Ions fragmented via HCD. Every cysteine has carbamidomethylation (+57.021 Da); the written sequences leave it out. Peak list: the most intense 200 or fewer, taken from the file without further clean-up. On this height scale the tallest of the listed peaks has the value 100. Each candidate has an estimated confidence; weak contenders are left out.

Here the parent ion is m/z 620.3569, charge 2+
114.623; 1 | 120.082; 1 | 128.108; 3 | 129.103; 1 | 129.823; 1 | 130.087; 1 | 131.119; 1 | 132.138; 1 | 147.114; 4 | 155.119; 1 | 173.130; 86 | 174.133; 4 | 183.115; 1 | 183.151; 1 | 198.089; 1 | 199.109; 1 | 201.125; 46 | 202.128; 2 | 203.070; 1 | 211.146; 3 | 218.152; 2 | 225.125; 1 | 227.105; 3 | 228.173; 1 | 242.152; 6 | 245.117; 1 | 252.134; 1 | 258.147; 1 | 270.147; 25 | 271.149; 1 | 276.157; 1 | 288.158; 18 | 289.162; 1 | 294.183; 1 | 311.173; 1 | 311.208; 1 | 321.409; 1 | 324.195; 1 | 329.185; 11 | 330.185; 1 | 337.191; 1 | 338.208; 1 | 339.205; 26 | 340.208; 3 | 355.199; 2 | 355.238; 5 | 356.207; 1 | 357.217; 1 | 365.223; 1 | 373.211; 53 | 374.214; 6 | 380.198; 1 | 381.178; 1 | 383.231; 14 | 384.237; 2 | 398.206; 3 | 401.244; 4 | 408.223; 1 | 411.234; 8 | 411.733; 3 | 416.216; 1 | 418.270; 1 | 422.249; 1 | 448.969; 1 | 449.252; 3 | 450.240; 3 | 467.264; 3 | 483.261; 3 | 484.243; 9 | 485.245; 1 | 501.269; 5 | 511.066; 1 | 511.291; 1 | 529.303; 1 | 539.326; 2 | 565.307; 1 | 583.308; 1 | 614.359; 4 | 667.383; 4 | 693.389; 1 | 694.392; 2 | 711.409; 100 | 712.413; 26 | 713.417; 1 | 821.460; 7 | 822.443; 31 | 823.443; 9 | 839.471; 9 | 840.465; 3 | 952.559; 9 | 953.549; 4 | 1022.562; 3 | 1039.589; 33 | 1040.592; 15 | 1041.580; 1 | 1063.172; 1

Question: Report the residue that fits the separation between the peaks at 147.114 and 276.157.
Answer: The residue mass of glutamate (E) is 129.043, which matches the gap of 129.043.

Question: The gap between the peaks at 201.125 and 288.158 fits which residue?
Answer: Spacing 87.033 -> serine (S), residue mass 87.032.

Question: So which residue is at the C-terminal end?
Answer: Lysine, K.

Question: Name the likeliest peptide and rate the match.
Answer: SISLQPLQPEK
Confidence: high

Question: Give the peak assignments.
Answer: y1 at 147.114 | y2 at 276.157 | y3 at 373.211 | y4 at 501.269 | y5 at 614.359 | y6 at 711.409 | y6++ at 356.207 | y7 at 839.471 | y8 at 952.559 | y9 at 1039.589 | b2 at 201.125 | b3 at 288.158 | b4 at 401.244 | b5 at 529.303 | y1-H2O at 129.103 | y1-NH3 at 130.087 | y2-H2O at 258.147 | y3-H2O at 355.199 | y4-H2O at 483.261 | y4-NH3 at 484.243 | y7-H2O at 821.460 | y7-NH3 at 822.443 | y7-H2O++ at 411.234 | y9-NH3 at 1022.562 | b2-H2O at 183.115 | b3-H2O at 270.147 | b4-H2O at 383.231 | b5-H2O at 511.291 | a2 at 173.130 | int. PL-CO at 183.151 | int. PE-CO at 199.109 | int. PL at 211.146 | int. PE at 227.105 | int. LQ at 242.152 | int. SLQ-H2O at 311.173 | int. SLQ at 329.185 | int. LQP at 339.205 | int. QPLQ at 467.264 | a2 iso1 at 174.133 | b2 iso1 at 202.128 | b3-H2O iso1 at 271.149 | b3 iso1 at 289.162 | int. SLQ iso1 at 330.185 | int. LQP iso1 at 340.208 | y3 iso1 at 374.214 | b4-H2O iso1 at 384.237 | y7-H2O++ iso1 at 411.733 | y4-NH3 iso1 at 485.245 | y6 iso1 at 712.413 | y6 iso2 at 713.417 | y7-NH3 iso1 at 823.443 | y9 iso1 at 1040.592

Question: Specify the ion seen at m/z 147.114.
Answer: It is y1 at m/z 147.114: the last residue (K), charge 1+.

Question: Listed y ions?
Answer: y1, y2, y3, y4, y5, y6, y7, y8 and y9.